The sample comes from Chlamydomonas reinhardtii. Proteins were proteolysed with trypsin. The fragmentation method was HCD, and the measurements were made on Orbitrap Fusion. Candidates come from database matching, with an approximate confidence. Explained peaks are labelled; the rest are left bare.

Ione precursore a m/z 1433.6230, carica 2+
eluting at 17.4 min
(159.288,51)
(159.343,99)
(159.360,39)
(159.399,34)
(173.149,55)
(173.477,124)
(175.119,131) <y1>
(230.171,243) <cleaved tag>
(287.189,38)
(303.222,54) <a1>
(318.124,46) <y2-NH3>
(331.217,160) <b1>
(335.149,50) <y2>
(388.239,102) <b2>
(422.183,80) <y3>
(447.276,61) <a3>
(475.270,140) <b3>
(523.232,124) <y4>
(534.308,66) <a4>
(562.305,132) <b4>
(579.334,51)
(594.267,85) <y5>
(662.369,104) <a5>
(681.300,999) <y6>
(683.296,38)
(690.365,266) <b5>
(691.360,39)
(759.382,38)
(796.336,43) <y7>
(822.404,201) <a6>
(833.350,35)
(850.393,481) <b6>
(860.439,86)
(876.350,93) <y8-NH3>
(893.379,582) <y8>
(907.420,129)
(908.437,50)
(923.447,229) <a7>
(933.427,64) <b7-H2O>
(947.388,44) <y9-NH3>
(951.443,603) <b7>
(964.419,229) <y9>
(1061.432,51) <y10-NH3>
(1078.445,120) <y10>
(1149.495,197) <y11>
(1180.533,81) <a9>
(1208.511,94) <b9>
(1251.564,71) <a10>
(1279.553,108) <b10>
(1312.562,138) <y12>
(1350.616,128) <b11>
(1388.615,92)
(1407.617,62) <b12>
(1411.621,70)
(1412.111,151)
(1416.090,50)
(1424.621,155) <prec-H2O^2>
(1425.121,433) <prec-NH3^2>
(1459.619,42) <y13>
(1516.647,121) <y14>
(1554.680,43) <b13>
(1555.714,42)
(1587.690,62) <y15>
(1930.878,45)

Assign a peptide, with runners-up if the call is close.
(tmt)-TGSSQC(cam)TPC(cam)AAGFYANAPDSATSC(cam)R
Assignment confidence: firm

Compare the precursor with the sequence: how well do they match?
The calculated m/z equals 1433.6232; accordingly, the error equals -0.2 ppm.

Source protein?
Mastigoneme-like protein (Q8LRM7), residues 1752 to 1776; it is shared, with other genes numbering 1.

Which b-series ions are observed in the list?
b1, b2, b3, b4, b5, b6, b7, b9, b10, b11, b12 and b13.

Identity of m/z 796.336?
m/z 796.336 is assigned as y7, that is, the last 7 residues (DSATSCR), charge 1+.